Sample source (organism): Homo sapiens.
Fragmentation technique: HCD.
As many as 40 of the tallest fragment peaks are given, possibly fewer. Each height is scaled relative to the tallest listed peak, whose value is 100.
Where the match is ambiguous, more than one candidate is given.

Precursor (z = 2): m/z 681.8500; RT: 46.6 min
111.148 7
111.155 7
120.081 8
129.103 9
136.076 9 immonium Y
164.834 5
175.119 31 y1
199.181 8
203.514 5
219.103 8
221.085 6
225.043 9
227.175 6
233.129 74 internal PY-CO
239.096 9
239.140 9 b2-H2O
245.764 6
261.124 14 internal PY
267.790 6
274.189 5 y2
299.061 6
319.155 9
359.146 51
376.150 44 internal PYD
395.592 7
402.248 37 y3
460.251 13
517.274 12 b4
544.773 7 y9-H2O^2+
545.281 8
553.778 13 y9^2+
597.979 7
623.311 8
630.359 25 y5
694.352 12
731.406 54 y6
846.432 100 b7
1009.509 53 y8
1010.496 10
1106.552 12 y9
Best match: [+42.0106]-TLPYDTLDQVR
Conf.: 99%
Competing matches: none
PTMs: acetylation on the N-terminus; Formula: C60H95N15O21; Error: +2.0 ppm; Species: Homo sapiens